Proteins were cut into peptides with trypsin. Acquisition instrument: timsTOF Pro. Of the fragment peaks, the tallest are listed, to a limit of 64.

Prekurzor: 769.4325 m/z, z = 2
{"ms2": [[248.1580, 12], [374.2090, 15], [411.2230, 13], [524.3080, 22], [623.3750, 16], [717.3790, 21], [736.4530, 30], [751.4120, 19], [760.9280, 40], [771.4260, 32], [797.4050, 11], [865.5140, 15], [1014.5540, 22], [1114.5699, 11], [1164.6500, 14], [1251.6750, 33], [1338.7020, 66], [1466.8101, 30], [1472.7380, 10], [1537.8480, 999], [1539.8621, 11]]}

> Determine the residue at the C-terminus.
Residue: lysine (K).

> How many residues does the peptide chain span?
The peptide is 14 residues long.

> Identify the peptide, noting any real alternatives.
1) AKSSGELELVLYTK 0.99

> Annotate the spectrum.
1537.8480 precursor, 1338.7020 y12, 760.9280 precursor-17^2, 1251.6750 y11, 1466.8101 y13, 736.4530 y6, 1014.5540 b10, 524.3080 y4, 623.3750 y5, 374.2090 b4, 865.5140 y7, 1164.6500 y10, 411.2230 y3, 248.1580 y2